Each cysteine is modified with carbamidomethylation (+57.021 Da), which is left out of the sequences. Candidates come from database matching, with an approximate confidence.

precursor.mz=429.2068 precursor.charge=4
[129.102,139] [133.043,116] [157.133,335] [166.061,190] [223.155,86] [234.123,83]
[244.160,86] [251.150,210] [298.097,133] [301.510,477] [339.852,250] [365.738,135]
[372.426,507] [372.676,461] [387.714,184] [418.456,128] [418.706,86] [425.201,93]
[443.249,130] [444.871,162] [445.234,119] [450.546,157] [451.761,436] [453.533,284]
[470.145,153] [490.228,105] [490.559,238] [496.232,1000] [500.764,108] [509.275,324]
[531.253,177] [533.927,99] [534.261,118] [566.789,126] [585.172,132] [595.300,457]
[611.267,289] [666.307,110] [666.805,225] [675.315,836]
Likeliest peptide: [+43.0058]-AIHCGDDGDRGRITK 0.65
Observed mass: 1712.798 Da
Annotation: 129.10 is y_1-H2O; 133.04 is immonium C(cam); 223.16 is internal IH-CO; 244.16 is y_6^3; 251.15 is internal IH; 298.10 is internal HC; 301.51 is y_8^3; 339.85 is y_9^3; 365.74 is y_6^2; 372.43 is y_13^4; 372.68 is y_13^4 13C; 443.25 is y_8-NH3^2; 450.55 is y_12^3; 451.76 is y_8^2; 470.15 is internal HCGD; 496.23 is y_13^3; 500.76 is y_9-NH3^2; 509.28 is y_9^2; 533.93 is y_14^3; 534.26 is y_14^3 13C; 566.79 is y_10^2; 595.30 is y_11^2; 666.31 is y_12-H2O^2; 666.81 is y_12-NH3^2; 675.32 is y_12^2

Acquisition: Taxonomy: Trichoplusia ni. Digestion: trypsin. Instrument: Orbitrap Exploris 480 (fragmentation by HCD).